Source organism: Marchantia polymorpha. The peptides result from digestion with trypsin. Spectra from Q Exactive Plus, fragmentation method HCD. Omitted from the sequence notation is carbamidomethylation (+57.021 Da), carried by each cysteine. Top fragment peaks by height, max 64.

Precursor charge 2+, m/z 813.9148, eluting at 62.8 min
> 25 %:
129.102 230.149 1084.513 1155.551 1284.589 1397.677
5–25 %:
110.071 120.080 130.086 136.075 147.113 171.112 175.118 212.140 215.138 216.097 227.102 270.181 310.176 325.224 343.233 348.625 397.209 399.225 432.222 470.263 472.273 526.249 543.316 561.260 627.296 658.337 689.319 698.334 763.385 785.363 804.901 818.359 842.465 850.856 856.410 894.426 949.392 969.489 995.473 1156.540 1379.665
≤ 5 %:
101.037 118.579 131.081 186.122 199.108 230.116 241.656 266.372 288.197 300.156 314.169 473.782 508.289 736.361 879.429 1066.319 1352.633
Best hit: TKLEADLASATESYK (99%)
Modifications: none
Theoretical neutral mass: 1625.8148 Da
Precursor error: +0.1 ppm
Source protein: C2 domain-containing protein (AXG93_879s1070, A0A176WS12)
Taxon: Marchantia polymorpha
Precursor neutral mass: 1625.815 Da
Stretches of unproven order: none
What each peak is:
  147.11 y1
  310.18 y2
  397.21 y3
  526.25 y4
  627.30 y5
  698.33 y6
  785.36 y7
  856.41 y8
  969.49 y9
  1084.51 y10
  1155.55 y11
  1284.59 y12
  1397.68 y13
  763.39 y14(2+)
  230.15 b2
  343.23 b3
  472.27 b4
  543.32 b5
  658.34 b6
  842.47 b8
  129.10 y1-H2O
  130.09 y1-NH3
  1379.67 y13-H2O
  212.14 b2-H2O
  325.22 b3-H2O
  804.90 p-H2O(2+)
  300.16 int. ADL
  314.17 int. LEA
  136.08 immonium Y